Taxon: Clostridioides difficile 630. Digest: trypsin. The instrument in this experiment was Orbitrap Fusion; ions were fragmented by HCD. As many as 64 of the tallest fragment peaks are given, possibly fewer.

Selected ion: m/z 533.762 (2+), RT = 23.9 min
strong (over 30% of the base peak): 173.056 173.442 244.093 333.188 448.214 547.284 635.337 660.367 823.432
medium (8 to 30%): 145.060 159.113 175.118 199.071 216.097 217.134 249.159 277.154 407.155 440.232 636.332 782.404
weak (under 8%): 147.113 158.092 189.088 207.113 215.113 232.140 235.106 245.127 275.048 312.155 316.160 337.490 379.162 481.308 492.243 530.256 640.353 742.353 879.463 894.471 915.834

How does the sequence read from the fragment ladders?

The neutral mass of the precursor (m/z 533.762, 2+) is 1065.509 Da.

y ions in order from the C-terminus, measured from water plus a proton (19.018):
y1 175.118: +156.100 = R
y2 232.140: +57.022 = G
y3 333.188: +101.048 = T
y4 448.214: +115.026 = maybe D
y5 547.284: +99.070 = V
y6 660.367: +113.083 = L/I
y7 823.432: +163.065 = Y
y8 894.471: +71.039 = A
Taking the last y ion from MH+ leaves 172.05 = a gap (could be D + G, in either order)

Series: b; read from: N-terminus; start: a proton (1.007):
b2 173.056: +172.049 = a gap (could be D + G, in either order)
b3 244.093: +71.037 = A
b4 407.155: +163.062 = Y

Putting the steps together: {172.049}AYLV{115.026}TGR. This is not a full sequence. Mass does not tell L from I, so L stands for either.

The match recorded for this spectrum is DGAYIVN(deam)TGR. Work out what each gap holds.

172.049 = DG (calculated 172.048)
115.026 = N(deam) (calculated 115.027)
The peptide's calculated mass is 1065.509 Da.

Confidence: 0.99
Fragment annotation:
ion	m/z
a2	145.060
y1-NH3	158.092
b2	173.056
y1	175.118
internal AY-CO	207.113
y2-NH3	215.113
a3	216.097
y2	232.140
internal AY	235.106
b3	244.093
internal YI-CO	249.159
internal YI	277.154
y3-NH3	316.160
y3	333.188
a4	379.162
b4	407.155
y4	448.214
y5-NH3	530.256
y5	547.284
y6	660.367
y7	823.432
y8	894.471